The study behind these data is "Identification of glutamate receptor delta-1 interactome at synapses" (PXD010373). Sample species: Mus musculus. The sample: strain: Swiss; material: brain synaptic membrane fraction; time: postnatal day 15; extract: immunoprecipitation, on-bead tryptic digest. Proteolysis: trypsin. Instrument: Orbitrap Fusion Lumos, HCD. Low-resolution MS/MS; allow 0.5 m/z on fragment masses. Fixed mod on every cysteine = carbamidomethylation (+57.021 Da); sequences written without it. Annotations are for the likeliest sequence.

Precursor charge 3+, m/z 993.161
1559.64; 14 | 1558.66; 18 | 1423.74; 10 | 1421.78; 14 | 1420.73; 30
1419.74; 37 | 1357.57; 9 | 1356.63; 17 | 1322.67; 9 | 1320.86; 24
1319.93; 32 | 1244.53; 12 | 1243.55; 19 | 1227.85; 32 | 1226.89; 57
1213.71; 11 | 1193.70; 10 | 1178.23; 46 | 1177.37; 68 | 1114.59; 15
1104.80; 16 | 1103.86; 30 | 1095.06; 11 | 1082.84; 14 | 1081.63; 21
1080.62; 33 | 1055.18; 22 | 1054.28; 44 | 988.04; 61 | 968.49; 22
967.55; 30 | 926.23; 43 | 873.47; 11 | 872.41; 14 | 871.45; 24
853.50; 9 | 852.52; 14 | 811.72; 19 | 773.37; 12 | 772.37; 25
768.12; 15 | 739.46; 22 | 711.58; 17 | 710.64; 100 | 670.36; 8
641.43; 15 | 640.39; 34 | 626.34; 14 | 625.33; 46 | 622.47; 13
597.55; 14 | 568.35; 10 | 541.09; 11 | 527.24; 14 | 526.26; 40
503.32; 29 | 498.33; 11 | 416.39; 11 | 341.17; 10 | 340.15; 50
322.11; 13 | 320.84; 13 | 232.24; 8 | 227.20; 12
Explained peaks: 232.24 y2 +GR; 416.39 y4 +AL; 503.32 y5 +S; 640.39 y6 +H; 320.84 y6++; 739.46 y7 +V; 852.52 y8 +L; 967.55 y9 +D; 1080.62 y10 +L; 1193.70 y11 +I; 597.55 y11++; 1322.67 y12 +E; 1419.74 y13 +P; 710.64 y13++; 768.12 y14++ +D; 811.72 y15++ +S; 1054.28 y19++; 1103.86 y20++ +V; 1177.37 y21++ +F; 1226.89 y22++ +V; 1319.93 y23++ +W; 926.23 y24+++ +H; 340.15 b3 +DSH; 526.26 b4 +W; 625.33 b5 +V; 772.37 b6 +F; 871.45 b7 +V; 1114.59 b9 +NE; 1243.55 b10 +E; 1356.63 b11 +I; 1558.66 b13 +SD; 322.11 b3-H2O; 622.47 b10++ or y6-H2O; 527.24 b4 iso1; 626.34 b5 iso1; 641.43 y6 iso1; 773.37 b6 iso1; 853.50 y8 iso1; 872.41 b7 iso1; 1081.63 y10 iso1; 1244.53 b10 iso1; 1357.57 b11 iso1; 1420.73 y13 iso1; 1559.64 b13 iso1
Peptide call: DSHWVFVNEEISDPEILDLVHSALGR
Reliability: high, 99%
Not ruled out: none
Mods: none | Chemical formula: C133H201N35O43 | Backbone bonds with an ion: 21 of 25 | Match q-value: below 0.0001 | From protein: Glutamate receptor ionotropic, delta-1 (Grid1, Q61627) | Organism: Mus musculus